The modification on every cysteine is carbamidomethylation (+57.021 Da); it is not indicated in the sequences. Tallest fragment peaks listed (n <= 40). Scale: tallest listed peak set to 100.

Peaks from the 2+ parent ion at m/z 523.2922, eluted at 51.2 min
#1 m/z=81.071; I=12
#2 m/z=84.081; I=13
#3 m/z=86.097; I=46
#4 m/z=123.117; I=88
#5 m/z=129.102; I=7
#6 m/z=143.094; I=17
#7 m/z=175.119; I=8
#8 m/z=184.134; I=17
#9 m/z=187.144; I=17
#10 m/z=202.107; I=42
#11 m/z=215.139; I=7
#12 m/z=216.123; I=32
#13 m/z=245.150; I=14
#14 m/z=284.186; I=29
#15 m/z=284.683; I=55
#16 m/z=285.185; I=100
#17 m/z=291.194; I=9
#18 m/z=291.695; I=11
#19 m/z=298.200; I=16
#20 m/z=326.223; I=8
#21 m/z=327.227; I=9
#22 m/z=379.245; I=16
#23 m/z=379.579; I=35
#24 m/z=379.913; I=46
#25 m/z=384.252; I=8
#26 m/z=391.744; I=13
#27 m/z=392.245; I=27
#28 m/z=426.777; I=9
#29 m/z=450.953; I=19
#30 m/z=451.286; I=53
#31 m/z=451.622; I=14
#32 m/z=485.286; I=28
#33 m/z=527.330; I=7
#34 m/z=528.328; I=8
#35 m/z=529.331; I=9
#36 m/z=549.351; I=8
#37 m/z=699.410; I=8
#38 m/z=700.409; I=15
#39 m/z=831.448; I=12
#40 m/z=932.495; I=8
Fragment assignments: {"Imm-K-NH3": 84.081, "Imm-L/I": 86.097, "y1-H2O": 129.102, "a2": 187.144, "b2": 215.139, "y7": 831.448, "y8": 932.495}
Plausible peptides:
- LTDDELLVK, probability 90%
Mods: none
Calculated mass: 1044.5703 Da
Share of listed intensity explained: 12%
Cleavages seen: 2 of 8
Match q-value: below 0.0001
Source protein: Uncharacterized protein (Esi_0139_0023, D7FJZ8)
Residues: 42-50
Precursor neutral mass: 1044.570 Da
Order taken from the database: D3-K9

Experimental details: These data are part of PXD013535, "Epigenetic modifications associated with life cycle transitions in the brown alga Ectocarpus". The sample originates from Ectocarpus siliculosus. Experimental condition: strain: Ec32; material: histones from isolated nuclei; extract: acid-extracted histones, SDS-PAGE gel band, protease digest. Proteins were subjected to digestion with trypsin. The fragmentation method was HCD, and the measurements were made on Q Exactive HF-X.